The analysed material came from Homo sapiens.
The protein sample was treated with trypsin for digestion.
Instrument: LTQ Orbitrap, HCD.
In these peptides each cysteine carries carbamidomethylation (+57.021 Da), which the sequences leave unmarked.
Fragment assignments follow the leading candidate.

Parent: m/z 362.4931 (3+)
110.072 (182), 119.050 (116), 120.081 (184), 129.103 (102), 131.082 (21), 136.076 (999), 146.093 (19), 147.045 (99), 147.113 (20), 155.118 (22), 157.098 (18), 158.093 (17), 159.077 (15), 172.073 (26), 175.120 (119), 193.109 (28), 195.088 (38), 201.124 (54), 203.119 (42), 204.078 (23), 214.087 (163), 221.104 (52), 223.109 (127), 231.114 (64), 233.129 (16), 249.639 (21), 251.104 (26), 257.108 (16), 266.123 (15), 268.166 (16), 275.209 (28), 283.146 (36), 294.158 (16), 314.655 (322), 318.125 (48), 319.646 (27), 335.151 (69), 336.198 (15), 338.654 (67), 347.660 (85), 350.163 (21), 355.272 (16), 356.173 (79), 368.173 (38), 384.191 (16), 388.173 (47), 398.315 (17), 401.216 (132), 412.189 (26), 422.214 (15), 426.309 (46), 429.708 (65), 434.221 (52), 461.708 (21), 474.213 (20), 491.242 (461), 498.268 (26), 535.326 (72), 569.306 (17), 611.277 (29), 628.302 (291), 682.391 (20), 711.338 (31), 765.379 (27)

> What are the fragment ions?
175.120 → y(1) +R
335.151 → y(2) +C
434.221 → y(3) +V
491.242 → y(4) +G
628.302 → y(5) +H
314.655 → y(5)++
388.173 → y(6)++ +M(ox)
461.708 → y(7)++ +F
158.093 → y(1)-NH3
318.125 → y(2)-NH3
474.213 → y(4)-NH3
611.277 → y(5)-NH3
711.338 → y(6)-CH4SO
356.173 → y(6)-CH4SO++
429.708 → y(7)-CH4SO++
283.146 → a(2)
129.103 → int. GV-CO
157.098 → int. GV
195.088 → int. HG
294.158 → int. HGV
110.072 → immonium H
120.081 → immonium F
136.076 → immonium Y

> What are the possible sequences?
YFM(ox)HGVCR (firm)

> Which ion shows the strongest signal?
Peak at m/z 136.076, assigned immonium Y: the immonium ion of tyrosine.

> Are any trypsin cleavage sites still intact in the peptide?
Zero.

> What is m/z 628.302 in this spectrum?
m/z 628.302 is labelled y(5), which refers to the last 5 residues (HGVCR), charge 1+.